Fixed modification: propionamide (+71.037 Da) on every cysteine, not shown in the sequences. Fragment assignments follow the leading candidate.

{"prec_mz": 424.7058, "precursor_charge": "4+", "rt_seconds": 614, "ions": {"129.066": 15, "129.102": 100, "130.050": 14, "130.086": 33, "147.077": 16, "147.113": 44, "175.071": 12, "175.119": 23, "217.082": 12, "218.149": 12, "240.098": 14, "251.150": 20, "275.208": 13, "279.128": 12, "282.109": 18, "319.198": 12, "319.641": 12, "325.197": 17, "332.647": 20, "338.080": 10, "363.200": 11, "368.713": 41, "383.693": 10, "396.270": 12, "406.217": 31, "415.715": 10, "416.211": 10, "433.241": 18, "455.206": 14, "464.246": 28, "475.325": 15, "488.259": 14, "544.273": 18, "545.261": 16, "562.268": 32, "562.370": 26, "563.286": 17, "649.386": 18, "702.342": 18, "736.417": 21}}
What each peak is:
| m/z | ion |
|---|---|
| 147.113 | y1 |
| 275.208 | y2 |
| 475.325 | y4 |
| 649.386 | y6 |
| 325.197 | y6²⁺ |
| 736.417 | y7 |
| 368.713 | y7²⁺ |
| 129.102 | y1-H2O |
| 130.086 | y1-NH3 |
| 488.259 | y9-H2O²⁺ |
Interpretation: NDKSEEEQSSSSLKK
How sure: probable, 90%
Alternative assignments: none found
Mods: none | Monoisotopic mass: 1694.7959 Da | Precursor error: -1.1 ppm | Intensity explained: 39% | Cleavages seen: 5 of 14 | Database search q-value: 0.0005 | Observed mass: 1694.794 Da

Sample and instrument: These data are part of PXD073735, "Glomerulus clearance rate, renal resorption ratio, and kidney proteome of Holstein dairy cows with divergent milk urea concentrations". Sampled organism(s): Bos taurus. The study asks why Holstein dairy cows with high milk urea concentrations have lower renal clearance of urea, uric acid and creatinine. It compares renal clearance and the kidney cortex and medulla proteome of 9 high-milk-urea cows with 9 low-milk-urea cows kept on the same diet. Recorded for this sample: strain: German Holstein; material: kidney cortex and medulla; medium: total mixed ration, 15% crude protein. Protease: trypsin. Mass spectrometer: Q Exactive HF.